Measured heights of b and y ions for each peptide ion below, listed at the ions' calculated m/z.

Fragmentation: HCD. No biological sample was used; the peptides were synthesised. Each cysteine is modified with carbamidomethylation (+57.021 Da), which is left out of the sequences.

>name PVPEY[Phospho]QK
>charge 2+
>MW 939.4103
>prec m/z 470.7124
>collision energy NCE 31
Peak m/z	Relative intensity	Ion
147.1128	2	y1
197.1284	22	b2
372.6518	37	y5++
518.2010	12	y3
647.2437	6	y4
744.2964	100	y5
843.3648	3	y6

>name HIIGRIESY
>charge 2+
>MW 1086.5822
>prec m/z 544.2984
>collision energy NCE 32
Peak m/z	Relative intensity	Ion
182.0812	5	y1
251.1503	29	b2
269.1132	3	y2
289.1821	1	b5++
364.2343	2	b3
410.2454	3	b7++
453.7614	2	b8++
724.3624	15	y6
837.4465	100	y7
950.5306	39	y8

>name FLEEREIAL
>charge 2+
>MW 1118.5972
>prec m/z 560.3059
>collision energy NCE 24
Peak m/z	Relative intensity	Ion
132.1019	33	y1
203.1390	69	y2
261.1598	54	b2
316.2231	2	y3
390.2024	7	b3
402.6980	10	b6++
430.2296	4	y7++
459.2400	23	b7++
486.7717	5	y8++
494.7585	42	b8++
519.2449	1	b4
601.3668	6	y5
675.3461	3	b5
730.4094	18	y6
804.3887	17	b6
859.4520	100	y7
917.4727	59	b7
972.5360	11	y8
988.5098	35	b8